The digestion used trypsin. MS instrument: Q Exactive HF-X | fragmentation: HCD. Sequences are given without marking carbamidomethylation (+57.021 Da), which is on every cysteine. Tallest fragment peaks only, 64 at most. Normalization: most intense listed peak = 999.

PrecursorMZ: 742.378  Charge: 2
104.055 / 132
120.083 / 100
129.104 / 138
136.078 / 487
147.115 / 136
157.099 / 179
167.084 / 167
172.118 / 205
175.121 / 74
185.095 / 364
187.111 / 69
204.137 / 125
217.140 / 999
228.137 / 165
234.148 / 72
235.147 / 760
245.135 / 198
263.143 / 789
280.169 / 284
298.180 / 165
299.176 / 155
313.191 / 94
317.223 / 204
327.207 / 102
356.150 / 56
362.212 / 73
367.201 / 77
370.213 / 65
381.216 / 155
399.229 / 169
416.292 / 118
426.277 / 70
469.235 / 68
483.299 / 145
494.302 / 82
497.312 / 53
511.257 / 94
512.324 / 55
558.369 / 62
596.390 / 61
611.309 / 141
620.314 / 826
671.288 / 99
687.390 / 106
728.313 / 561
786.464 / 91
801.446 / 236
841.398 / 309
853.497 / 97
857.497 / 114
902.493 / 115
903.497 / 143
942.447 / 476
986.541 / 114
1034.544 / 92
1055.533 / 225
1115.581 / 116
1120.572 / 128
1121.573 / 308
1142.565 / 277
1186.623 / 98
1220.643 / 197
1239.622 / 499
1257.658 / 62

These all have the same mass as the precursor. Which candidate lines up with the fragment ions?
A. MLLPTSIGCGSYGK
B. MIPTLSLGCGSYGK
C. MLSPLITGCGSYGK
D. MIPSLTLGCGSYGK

D fits best. Match counts for b and y ions: 10 for A, 11 for B, 11 for C and 13 for D.

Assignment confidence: 0.99
Matched peaks: 217.140 = a2; 620.314 = y12^2+; 728.313 = y7; 1239.622 = y12; 136.078 = immonium Y; 942.447 = y9; 185.095 = internal PS; 841.398 = y8; 280.169 = internal IPS-H2O; 1142.565 = y11; 1055.533 = y10; 245.135 = b2; 157.099 = internal PS-CO; 399.229 = internal PSLT; 167.084 = internal PS-H2O; 298.180 = internal IPS; 611.309 = y12-H2O^2+; 129.104 = y1-H2O; 147.115 = y1; 104.055 = immonium M; 204.137 = y2; 671.288 = y6; 511.257 = y5; 367.201 = y3; 187.111 = y2-NH3; 356.150 = y7-NH3^2+